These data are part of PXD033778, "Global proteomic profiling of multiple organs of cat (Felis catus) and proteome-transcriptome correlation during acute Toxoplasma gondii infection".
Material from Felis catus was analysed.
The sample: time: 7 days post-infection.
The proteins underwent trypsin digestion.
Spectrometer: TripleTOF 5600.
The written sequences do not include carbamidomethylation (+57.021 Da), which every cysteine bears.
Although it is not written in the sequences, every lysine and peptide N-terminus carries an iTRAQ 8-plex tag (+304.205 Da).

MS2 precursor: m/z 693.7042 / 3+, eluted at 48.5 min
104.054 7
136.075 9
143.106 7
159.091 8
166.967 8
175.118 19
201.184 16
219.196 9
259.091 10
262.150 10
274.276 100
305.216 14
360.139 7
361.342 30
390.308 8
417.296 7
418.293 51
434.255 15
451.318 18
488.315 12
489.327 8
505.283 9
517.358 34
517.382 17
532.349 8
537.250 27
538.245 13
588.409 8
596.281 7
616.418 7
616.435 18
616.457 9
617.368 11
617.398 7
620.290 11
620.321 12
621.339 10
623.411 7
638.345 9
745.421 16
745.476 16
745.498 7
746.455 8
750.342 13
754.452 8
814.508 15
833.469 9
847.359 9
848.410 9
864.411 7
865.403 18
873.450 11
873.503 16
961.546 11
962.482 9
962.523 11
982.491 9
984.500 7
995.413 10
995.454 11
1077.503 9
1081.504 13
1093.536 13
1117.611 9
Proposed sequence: LNATEEMLQQELLSR 0.99
Error: -3.7 ppm | Backbone bonds with an ion: 10 of 14 | Source protein: SAM domain-containing protein (PPFIBP1, A0ABI7XI43) | Order taken from the database: A3-E5, L8-Q9
Fragment annotation: 104.054 immonium M, 175.118 y1, 262.150 y2, 360.139 TEE internal, 390.308 a1, 418.293 b1, 488.315 y4, 532.349 b2, 617.368 y5, 745.421 y6, 833.469 b5, 962.523 b6, 1093.536 b7, 1117.611 y9